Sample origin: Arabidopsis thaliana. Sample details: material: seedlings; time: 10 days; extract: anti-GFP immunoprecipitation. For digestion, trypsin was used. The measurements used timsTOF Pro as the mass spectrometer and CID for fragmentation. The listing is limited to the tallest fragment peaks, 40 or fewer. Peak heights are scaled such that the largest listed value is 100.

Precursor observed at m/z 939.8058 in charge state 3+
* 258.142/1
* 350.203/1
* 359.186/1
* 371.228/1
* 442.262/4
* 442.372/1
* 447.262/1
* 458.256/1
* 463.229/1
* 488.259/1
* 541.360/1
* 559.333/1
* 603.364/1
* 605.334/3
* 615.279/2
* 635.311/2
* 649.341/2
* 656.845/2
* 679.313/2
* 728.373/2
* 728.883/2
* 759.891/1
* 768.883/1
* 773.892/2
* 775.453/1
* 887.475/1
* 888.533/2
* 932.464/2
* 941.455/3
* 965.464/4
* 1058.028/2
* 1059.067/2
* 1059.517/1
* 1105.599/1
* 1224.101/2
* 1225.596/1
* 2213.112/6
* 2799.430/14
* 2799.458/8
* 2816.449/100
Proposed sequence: EKLAYVALDYEQELETAKSSSSVEK
P(correct): 60%
Close rivals: something unlisted [40%]
Measured neutral mass: 2816.396 Da
Interpreted peaks:
* 258.142/1 (b2)
* 350.203/1 (?)
* 359.186/1 (?)
* 371.228/1 (b3)
* 442.262/4 (b4)
* 442.372/1 (?)
* 447.262/1 (?)
* 458.256/1 (?)
* 463.229/1 (?)
* 488.259/1 (?)
* 541.360/1 (?)
* 559.333/1 (?)
* 603.364/1 (?)
* 605.334/3 (b5)
* 615.279/2 (?)
* 635.311/2 (?)
* 649.341/2 (?)
* 656.845/2 (?)
* 679.313/2 (?)
* 728.373/2 (?)
* 728.883/2 (?)
* 759.891/1 (?)
* 768.883/1 (?)
* 773.892/2 (?)
* 775.453/1 (b7)
* 887.475/1 (?)
* 888.533/2 (b8)
* 932.464/2 (?)
* 941.455/3 (?)
* 965.464/4 (y17(2+))
* 1058.028/2 (?)
* 1059.067/2 (?)
* 1059.517/1 (?)
* 1105.599/1 (?)
* 1224.101/2 (y22(2+))
* 1225.596/1 (?)
* 2213.112/6 (y20)
* 2799.430/14 (?)
* 2799.458/8 (?)
* 2816.449/100 (?)